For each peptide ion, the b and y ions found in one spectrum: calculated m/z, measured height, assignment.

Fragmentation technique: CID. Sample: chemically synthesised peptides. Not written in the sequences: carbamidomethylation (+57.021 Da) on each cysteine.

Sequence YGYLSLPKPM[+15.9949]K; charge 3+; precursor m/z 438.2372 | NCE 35
147.113 : 0.01 [y(1)]
196.104 : 0.01 [y(3)(2+)]
221.092 : 0.09 [b(2)]
260.152 : 0.01 [y(4)(2+)]
294.148 : 0.01 [y(2)]
308.678 : 0.07 [y(5)(2+)]
365.220 : 0.04 [y(6)(2+)]
384.155 : 0.03 [b(3)]
391.201 : 0.02 [y(3)]
408.736 : 0.06 [y(7)(2+)]
465.278 : 0.17 [y(8)(2+)]
497.239 : 0.01 [b(4)]
510.282 : 0.01 [b(9)(2+)]
519.296 : 0.01 [y(4)]
546.810 : 0.69 [y(9)(2+)]
575.320 : 1.00 [y(10)(2+)]
583.799 : 0.01 [b(10)(2+)]
584.271 : 0.01 [b(5)]
616.349 : 0.10 [y(5)]
697.356 : 0.01 [b(6)]
729.433 : 0.01 [y(6)]
816.465 : 0.03 [y(7)]
922.503 : 0.01 [b(8)]
929.549 : 0.01 [y(8)]
1019.556 : 0.01 [b(9)]

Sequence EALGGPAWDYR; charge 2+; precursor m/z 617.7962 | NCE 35
175.119 : 0.02 [y(1)]
201.087 : 0.09 [b(2)]
314.171 : 0.10 [b(3)]
338.182 : 0.66 [y(2)]
371.193 : 0.07 [b(4)]
404.193 : 0.19 [y(6)(2+)]
428.214 : 0.11 [b(5)]
432.704 : 0.17 [y(7)(2+)]
453.209 : 0.89 [y(3)]
461.214 : 0.25 [y(8)(2+)]
517.756 : 1.00 [y(9)(2+)]
525.267 : 0.01 [b(6)]
553.275 : 0.06 [y(10)(2+)]
596.304 : 0.09 [b(7)]
639.289 : 0.62 [y(4)]
710.326 : 0.06 [y(5)]
782.383 : 0.16 [b(8)]
807.378 : 0.87 [y(6)]
864.400 : 0.44 [y(7)]
897.410 : 0.37 [b(9)]
921.421 : 0.84 [y(8)]
1034.505 : 0.10 [y(9)]
1060.473 : 0.06 [b(10)]
1105.542 : 0.02 [y(10)]

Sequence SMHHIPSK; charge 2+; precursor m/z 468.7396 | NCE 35
147.113 : 0.03 [y(1)]
219.080 : 0.01 [b(2)]
234.145 : 0.05 [y(2)]
247.102 : 0.01 [b(4)(2+)]
291.174 : 0.02 [y(5)(2+)]
331.198 : 0.59 [y(3)]
352.171 : 0.02 [b(6)(2+)]
356.139 : 0.18 [b(3)]
359.703 : 1.00 [y(6)(2+)]
425.224 : 0.07 [y(7)(2+)]
444.282 : 0.20 [y(4)]
493.198 : 0.16 [b(4)]
581.341 : 0.29 [y(5)]
606.282 : 0.54 [b(5)]
703.334 : 0.03 [b(6)]
718.399 : 0.15 [y(6)]
790.366 : 0.06 [b(7)]